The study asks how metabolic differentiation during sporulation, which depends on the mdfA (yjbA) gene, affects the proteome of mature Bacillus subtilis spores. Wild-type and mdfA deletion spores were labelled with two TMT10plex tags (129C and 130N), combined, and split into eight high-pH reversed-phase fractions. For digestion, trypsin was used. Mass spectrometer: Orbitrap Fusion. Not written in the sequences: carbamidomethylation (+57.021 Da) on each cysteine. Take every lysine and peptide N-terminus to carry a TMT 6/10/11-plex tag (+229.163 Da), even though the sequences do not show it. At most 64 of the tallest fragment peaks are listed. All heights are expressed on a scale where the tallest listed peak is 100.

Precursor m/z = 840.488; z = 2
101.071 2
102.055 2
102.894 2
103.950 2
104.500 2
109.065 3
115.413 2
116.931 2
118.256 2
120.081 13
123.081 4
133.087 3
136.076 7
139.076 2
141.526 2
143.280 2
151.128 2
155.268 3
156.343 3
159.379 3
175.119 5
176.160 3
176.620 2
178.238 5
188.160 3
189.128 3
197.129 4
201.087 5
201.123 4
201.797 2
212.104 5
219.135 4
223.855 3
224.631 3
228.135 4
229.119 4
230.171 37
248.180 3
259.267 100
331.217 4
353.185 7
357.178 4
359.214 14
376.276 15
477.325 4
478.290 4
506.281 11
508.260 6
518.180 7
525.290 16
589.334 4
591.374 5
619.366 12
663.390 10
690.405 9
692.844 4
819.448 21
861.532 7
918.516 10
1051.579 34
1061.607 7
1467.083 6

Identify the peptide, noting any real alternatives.
- EFLAEVVGETK	99%

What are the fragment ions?
| m/z | ion |
|---|---|
| 376.276 | y1+ |
| 477.325 | y2+ |
| 663.390 | y4+ |
| 861.532 | y6+ |
| 1061.607 | y8+ |
| 359.214 | b1+ |
| 506.281 | b2+ |
| 619.366 | b3+ |
| 690.405 | b4+ |
| 819.448 | b5+ |
| 918.516 | b6+ |
| 331.217 | a1+ |
| 478.290 | a2+ |
| 591.374 | a3+ |
| 102.055 | imm E |
| 120.081 | imm F |
| 230.171 | intact tag |

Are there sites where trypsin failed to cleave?
Zero.